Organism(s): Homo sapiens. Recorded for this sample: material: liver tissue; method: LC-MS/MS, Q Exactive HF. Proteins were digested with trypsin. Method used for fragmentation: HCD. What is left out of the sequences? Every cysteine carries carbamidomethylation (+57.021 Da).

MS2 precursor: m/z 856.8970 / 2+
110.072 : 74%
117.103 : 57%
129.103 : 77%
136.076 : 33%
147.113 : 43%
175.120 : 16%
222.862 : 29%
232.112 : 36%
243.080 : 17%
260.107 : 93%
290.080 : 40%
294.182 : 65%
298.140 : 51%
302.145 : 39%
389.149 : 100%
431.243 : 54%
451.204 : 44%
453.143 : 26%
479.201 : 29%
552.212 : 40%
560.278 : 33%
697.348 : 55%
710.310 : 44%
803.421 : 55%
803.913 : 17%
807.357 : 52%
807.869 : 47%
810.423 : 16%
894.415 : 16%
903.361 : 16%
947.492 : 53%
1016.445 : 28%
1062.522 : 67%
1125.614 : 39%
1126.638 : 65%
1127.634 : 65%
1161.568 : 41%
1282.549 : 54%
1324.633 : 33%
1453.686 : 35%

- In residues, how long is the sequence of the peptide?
  Residues: 13.

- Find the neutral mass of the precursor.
  Applying (m/z − 1.00728) × 2 yields 1711.779 Da.

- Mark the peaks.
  {"imm. H": 110.072, "y1-H2O": 129.103, "imm. Y": 136.076, "y1": 147.113, "a2": 232.112, "b2": 260.107, "int CE": 290.080, "y2": 294.182, "b3": 389.149, "y3": 431.243, "int CEY": 453.143, "b4": 552.212, "y4": 560.278, "y5": 697.348, "b11 2+": 710.310, "y12 2+": 807.357, "y6": 810.423, "b7": 903.361, "y7": 947.492, "b8": 1016.445, "y8": 1062.522, "y9": 1161.568, "b10": 1282.549, "y10": 1324.633, "y11": 1453.686}

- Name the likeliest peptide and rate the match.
  VCEYVDHLHEHFK
Confidence: 0.99

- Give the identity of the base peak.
  For m/z 389.149, the assignment is b3: the first 3 residues (VCE), charge 1+.

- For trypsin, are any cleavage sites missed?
  No.

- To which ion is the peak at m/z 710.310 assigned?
  For m/z 710.310, the assignment is b11 2+: the first 11 residues (VCEYVDHLHEH), charge 2+.